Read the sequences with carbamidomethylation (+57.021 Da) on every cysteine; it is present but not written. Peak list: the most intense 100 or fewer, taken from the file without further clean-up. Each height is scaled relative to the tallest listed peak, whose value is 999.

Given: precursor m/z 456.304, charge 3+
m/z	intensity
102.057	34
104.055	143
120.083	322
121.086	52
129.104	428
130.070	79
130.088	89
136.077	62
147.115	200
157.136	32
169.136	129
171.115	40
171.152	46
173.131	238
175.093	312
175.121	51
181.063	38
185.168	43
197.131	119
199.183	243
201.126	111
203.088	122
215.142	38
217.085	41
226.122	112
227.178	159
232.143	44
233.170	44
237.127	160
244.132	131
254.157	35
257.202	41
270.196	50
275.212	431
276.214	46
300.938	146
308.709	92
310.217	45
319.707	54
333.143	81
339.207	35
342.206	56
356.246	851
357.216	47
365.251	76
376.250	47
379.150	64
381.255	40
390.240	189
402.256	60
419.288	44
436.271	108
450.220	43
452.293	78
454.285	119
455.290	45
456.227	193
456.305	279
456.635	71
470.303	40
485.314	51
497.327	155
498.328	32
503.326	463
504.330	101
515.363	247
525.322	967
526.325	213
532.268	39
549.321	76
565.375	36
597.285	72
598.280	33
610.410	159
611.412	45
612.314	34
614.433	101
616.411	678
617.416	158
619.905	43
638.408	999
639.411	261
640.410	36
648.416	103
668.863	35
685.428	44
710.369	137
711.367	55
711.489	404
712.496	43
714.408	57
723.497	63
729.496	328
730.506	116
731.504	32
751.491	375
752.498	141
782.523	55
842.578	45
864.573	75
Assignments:
129.104: y1-H2O
130.088: y1-NH3
147.115: y1
175.121: b3-H2O++
199.183: int. LL-CO
227.178: int. LL
244.132: int. DK
254.157: b5-H2O++
257.202: y2-H2O
270.196: b2
275.212: y2
276.214: y2 13C
308.709: y5++
319.707: b6++
342.206: int. LLD
356.246: y6-H2O++
357.216: int. LDK
365.251: y6++
376.250: b7++
390.240: y3
436.271: b4-H2O
454.285: b4
455.290: int. LLLD
456.305: parent+++
456.635: parent+++ 13C
470.303: int. LLDK
485.314: y4-H2O
497.327: a5
498.328: a5 13C
503.326: y4
504.330: y4 13C
525.322: b5
526.325: b5 13C
610.410: a6
611.412: a6 13C
616.411: y5
617.416: y5 13C
638.408: b6
639.411: b6 13C
640.410: b6 13C2
711.489: y6-H2O
712.496: y6-H2O 13C
723.497: a7
729.496: y6
751.491: b7
752.498: b7 13C
842.578: y7
864.573: b8
Rank 1: RLPSALLLLDKK
Posterior probability: 99%
Modified residues: none | Elemental formula: C63H115N17O16 | Calculated mass: 1365.8708 Da | Intensity explained: 68% | Source protein: Uncharacterized protein (BTBSAS_10172, A0A1D2LE98) | Organism: Brochothrix thermosphacta | Neutral mass: 1365.890 Da | Residues the ladder does not order: R1-L2, P3-S4

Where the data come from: Experimental condition: material: bacterial cells; medium: meat simulation medium; time: exponential growth phase. The peptides come from proteins digested with trypsin. Run on Q Exactive HF-X, fragmented with HCD.